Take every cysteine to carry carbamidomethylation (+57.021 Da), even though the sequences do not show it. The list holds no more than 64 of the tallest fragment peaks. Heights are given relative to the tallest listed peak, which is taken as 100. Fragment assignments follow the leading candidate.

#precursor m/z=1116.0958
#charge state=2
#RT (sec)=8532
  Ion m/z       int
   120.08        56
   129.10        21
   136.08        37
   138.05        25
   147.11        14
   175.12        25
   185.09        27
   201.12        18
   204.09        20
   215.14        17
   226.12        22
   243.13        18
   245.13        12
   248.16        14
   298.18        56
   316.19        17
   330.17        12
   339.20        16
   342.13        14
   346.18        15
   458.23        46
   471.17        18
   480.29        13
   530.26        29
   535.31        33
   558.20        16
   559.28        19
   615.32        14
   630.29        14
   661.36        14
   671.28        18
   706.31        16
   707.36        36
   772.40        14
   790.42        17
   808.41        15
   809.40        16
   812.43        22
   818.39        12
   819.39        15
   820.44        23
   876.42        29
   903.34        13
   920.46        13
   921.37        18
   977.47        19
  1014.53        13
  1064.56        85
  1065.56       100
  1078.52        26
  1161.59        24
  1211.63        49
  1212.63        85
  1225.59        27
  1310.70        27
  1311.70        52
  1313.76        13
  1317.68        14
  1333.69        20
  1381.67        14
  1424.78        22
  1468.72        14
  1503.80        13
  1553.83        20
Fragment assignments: 1065.56: y19^2+; 1064.56: y10; 120.08: immonium F; 298.18: b3-H2O; 1211.63: y11; 136.08: immonium Y; 707.36: y7; 535.31: y5; 530.26: int PFLGD; 1310.70: y12; 185.09: b2-H2O; 820.44: y8; 129.10: y1-H2O; 316.19: b3; 809.40: b7 isotope; 808.41: b7; 248.16: y2; 661.36: b6-H2O; 147.11: y1
What it could be:
1. TTLYSLEIVFPFLGDSTVTK (99%)
Mods: none; Precursor mass error: -0.1 ppm; Backbone bonds with an ion: 11 of 19; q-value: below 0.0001; From protein: Ly6/PLAUR domain-containing protein 2 (Lypd2, Q9DD23); Location: 52-71; Taxon: Mus musculus; Observed mass: 2230.177 Da; Residues whose order the peaks leave open: T2-L3, Y4-E7, P11-F12, G14-D15, S16-V18
Probable co-eluting peptide: SPEDELSYPQLFTAGMLSGVFTTGIM(+15.99)TPGER (3+, m/z 1116.53): 175.12: y1; 458.23: y4; 559.28: y5; 706.31: y6; 876.42: y8; 977.47: y9; 1078.52: y10; 1225.59: y11; 1381.67: y13; 1468.72: y14

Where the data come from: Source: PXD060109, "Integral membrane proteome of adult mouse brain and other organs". Sample from Mus musculus. Conditions of this sample: genotype: wild type; material: lung; extract: integral membrane fraction (carbonate-extracted); time: adult. Peptides were produced with trypsin as the protease.